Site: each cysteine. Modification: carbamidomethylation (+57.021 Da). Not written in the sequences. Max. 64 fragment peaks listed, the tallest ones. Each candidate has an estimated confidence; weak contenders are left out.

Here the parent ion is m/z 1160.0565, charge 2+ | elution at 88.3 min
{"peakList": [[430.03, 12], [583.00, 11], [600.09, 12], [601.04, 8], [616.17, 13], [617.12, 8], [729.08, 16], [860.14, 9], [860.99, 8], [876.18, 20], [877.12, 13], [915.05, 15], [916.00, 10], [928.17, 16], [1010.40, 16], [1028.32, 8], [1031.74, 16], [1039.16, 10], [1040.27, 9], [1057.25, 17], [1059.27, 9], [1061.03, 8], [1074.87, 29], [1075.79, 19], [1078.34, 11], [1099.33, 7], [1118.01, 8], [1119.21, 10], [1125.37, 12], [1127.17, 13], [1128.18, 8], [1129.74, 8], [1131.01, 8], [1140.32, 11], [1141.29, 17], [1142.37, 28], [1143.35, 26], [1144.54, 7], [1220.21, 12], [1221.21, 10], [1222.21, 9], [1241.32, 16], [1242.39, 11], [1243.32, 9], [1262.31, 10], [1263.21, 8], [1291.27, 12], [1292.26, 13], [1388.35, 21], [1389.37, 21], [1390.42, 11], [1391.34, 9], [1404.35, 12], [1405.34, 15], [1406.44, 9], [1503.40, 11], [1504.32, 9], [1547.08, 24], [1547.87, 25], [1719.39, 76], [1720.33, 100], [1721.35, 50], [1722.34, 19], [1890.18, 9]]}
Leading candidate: VAEGNEPSFFTTYFLWDPAK (prob. 0.99)
Precursor error: +3.8 ppm
Bonds covered: 11 of 19
Precursor neutral mass: 2318.098 Da
Interpreted peaks: y4 430.03; y5 616.17; y6 729.08; y7 876.18; y8 1039.16; y9 1140.32; y10 1241.32; y11 1388.35; y14 1720.33; y14++ 860.14; y17++ 1010.40; y18++ 1074.87; b6 600.09; b10 1078.34; b6-NH3 583.00; b10-NH3 1061.03; b12-H2O 1262.31; y7 iso1 877.12; y10 iso1 1242.39; b12-H2O iso1 1263.21; y11 iso1 1389.37; y14 iso1 1721.35

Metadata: Proteins were cut into peptides with trypsin. The peptide ions were fragmented by CID. The fragment scans are low resolution (about ±0.5 m/z).